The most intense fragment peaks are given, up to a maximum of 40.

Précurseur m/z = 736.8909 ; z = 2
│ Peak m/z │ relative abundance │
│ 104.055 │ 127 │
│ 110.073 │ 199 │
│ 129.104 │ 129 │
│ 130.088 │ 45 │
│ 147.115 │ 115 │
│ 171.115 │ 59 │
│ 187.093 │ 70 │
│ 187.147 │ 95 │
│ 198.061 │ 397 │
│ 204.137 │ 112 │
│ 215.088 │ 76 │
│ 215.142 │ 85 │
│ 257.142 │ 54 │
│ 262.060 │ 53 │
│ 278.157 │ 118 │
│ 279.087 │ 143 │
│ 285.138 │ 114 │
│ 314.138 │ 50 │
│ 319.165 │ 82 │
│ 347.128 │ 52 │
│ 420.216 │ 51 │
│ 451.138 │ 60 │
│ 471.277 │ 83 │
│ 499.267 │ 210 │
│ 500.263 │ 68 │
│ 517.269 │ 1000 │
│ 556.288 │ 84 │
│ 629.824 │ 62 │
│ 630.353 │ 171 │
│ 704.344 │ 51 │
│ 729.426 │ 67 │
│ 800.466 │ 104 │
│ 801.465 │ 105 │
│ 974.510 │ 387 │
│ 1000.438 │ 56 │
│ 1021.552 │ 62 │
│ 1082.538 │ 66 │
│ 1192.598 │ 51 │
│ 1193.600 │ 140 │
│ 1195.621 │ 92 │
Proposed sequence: TIFHPENGSVIMK - 99%
PTMs: none
Mass error: +12.2 ppm
Share of listed intensity explained: 38%
Bonds covered: 7 of 12
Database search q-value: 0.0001
Species: Carnobacterium divergens
Observed mass: 1471.767 Da
Residues whose order the peaks leave open: T1-I2, P5-N7, G8-V10
Peak annotations: 104.055 is immonium M, 110.073 is immonium H, 129.104 is y1-H2O, 130.088 is y1-NH3, 147.115 is y1, 187.147 is a2, 215.142 is b2, 278.157 is y2, 420.216 is b7^2+, 471.277 is a4, 499.267 is b4, 556.288 is y10^2+, 629.824 is y11^2+, 974.510 is y9, 1082.538 is b10, 1195.621 is b11
Likely also present: MM(ox)GDGYAVIPTDGK, 2+, precursor 735.84. Ions: 204.137 is y2, 279.087 is b2, 319.165 is y3, 451.138 is b4, 517.269 is y5, 630.353 is y6, 729.426 is y7, 800.466 is y8, 1192.598 is y12

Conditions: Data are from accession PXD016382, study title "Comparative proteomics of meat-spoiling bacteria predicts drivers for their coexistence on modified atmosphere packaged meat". Sample conditions: material: bacterial cells; medium: meat simulation medium; time: exponential growth phase. Proteolysis was carried out with trypsin. MS instrument: Q Exactive HF-X | fragmentation: HCD.